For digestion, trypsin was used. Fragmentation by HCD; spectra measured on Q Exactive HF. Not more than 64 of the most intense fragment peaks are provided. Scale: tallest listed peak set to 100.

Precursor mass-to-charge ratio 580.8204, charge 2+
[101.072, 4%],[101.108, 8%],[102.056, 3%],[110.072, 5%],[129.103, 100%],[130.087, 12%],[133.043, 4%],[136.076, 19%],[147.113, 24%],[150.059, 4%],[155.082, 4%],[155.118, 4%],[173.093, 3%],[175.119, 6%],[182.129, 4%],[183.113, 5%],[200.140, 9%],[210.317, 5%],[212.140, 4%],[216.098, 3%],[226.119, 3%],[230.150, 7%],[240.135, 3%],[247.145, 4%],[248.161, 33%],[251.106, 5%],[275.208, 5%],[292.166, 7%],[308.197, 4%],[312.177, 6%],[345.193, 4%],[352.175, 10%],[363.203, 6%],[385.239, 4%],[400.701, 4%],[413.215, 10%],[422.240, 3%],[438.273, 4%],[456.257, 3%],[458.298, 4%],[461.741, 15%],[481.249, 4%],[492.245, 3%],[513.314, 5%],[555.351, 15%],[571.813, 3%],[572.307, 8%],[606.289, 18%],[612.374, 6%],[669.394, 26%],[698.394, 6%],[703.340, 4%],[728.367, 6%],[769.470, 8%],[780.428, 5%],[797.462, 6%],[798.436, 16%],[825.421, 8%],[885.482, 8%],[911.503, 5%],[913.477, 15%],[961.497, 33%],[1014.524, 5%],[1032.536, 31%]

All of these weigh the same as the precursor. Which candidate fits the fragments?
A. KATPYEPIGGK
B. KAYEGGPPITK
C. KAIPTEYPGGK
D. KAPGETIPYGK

B, that is, KAYEGGPPITK. Matches (b and y ions) = 6 for A, 19 for B, 6 for C and 6 for D.

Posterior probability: 0.99
Peaks accounted for: {"101.108": "a(1)+", "102.056": "E immonium", "129.103": "y(1)-H2O+", "130.087": "y(1)-NH3+", "136.076": "Y immonium", "147.113": "y(1)+", "155.082": "int GP", "182.129": "b(2)-H2O+", "183.113": "b(2)-NH3+", "200.140": "b(2)+", "230.150": "y(2)-H2O+", "248.161": "y(2)+", "308.197": "int PPI", "345.193": "b(3)-H2O+", "352.175": "b(7)++", "363.203": "b(3)+", "400.701": "b(8)++", "458.298": "y(4)+", "481.249": "y(9)++", "492.245": "b(4)+", "555.351": "y(5)+", "571.813": "p-H2O++", "572.307": "p-NH3++", "606.289": "b(6)+", "612.374": "y(6)+", "669.394": "y(7)+", "703.340": "b(7)+", "780.428": "y(8)-H2O+", "798.436": "y(8)+", "885.482": "a(9)+", "913.477": "b(9)+", "961.497": "y(9)+", "1014.524": "b(10)+", "1032.536": "y(10)+"}